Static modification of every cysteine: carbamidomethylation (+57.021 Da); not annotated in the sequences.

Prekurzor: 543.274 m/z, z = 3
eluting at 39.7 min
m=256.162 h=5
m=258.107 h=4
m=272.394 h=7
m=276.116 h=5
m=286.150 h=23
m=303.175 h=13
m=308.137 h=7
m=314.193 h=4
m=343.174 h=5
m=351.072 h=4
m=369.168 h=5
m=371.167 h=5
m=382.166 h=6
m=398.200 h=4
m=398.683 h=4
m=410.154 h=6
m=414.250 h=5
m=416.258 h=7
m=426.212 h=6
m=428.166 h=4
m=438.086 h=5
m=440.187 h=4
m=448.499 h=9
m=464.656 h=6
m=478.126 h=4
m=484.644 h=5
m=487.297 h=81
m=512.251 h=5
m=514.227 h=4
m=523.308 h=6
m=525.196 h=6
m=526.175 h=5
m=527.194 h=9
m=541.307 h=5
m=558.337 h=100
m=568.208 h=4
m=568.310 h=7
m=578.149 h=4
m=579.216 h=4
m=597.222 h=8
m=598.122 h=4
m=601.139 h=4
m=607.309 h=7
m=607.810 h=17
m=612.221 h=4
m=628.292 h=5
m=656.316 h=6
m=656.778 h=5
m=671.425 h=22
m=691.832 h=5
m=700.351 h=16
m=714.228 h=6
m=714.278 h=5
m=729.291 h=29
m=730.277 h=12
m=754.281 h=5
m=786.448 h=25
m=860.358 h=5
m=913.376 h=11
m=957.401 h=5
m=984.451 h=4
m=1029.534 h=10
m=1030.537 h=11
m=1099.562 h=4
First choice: DIWPSNEDIAALQR (confidence 99%)
Mods: none | Matched intensity: 52% | Bond coverage: 10 of 13 | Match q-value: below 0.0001 | Measured neutral mass: 1626.800 Da | Residues whose order the peaks leave open: D1-I2, N6-E7, Q13-R14
Interpreted peaks:
m=256.162 h=5 <unknown>
m=258.107 h=4 <unknown>
m=272.394 h=7 <unknown>
m=276.116 h=5 <unknown>
m=286.150 h=23 <y2-NH3>
m=303.175 h=13 <y2>
m=308.137 h=7 <unknown>
m=314.193 h=4 <unknown>
m=343.174 h=5 <unknown>
m=351.072 h=4 <unknown>
m=369.168 h=5 <unknown>
m=371.167 h=5 <unknown>
m=382.166 h=6 <unknown>
m=398.200 h=4 <unknown>
m=398.683 h=4 <unknown>
m=410.154 h=6 <unknown>
m=414.250 h=5 <unknown>
m=416.258 h=7 <y3>
m=426.212 h=6 <unknown>
m=428.166 h=4 <unknown>
m=438.086 h=5 <unknown>
m=440.187 h=4 <unknown>
m=448.499 h=9 <unknown>
m=464.656 h=6 <unknown>
m=478.126 h=4 <unknown>
m=484.644 h=5 <unknown>
m=487.297 h=81 <y4>
m=512.251 h=5 <b4>
m=514.227 h=4 <unknown>
m=523.308 h=6 <unknown>
m=525.196 h=6 <unknown>
m=526.175 h=5 <unknown>
m=527.194 h=9 <unknown>
m=541.307 h=5 <y5-NH3>
m=558.337 h=100 <y5>
m=568.208 h=4 <unknown>
m=568.310 h=7 <unknown>
m=578.149 h=4 <unknown>
m=579.216 h=4 <unknown>
m=597.222 h=8 <unknown>
m=598.122 h=4 <unknown>
m=601.139 h=4 <unknown>
m=607.309 h=7 <y11^2>
m=607.810 h=17 <unknown>
m=612.221 h=4 <unknown>
m=628.292 h=5 <unknown>
m=656.316 h=6 <unknown>
m=656.778 h=5 <unknown>
m=671.425 h=22 <y6>
m=691.832 h=5 <y12-NH3^2>
m=700.351 h=16 <y12^2>
m=714.228 h=6 <unknown>
m=714.278 h=5 <unknown>
m=729.291 h=29 <unknown>
m=730.277 h=12 <unknown>
m=754.281 h=5 <unknown>
m=786.448 h=25 <y7>
m=860.358 h=5 <unknown>
m=913.376 h=11 <unknown>
m=957.401 h=5 <b8>
m=984.451 h=4 <unknown>
m=1029.534 h=10 <y9>
m=1030.537 h=11 <y9 13C>
m=1099.562 h=4 <unknown>

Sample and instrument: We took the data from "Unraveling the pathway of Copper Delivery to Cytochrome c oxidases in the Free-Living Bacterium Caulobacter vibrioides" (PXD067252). Sample species: Caulobacter vibrioides NA1000. The sample: strain: NA1000; material: whole cells. The enzyme used for digestion was trypsin. Recorded on timsTOF Pro.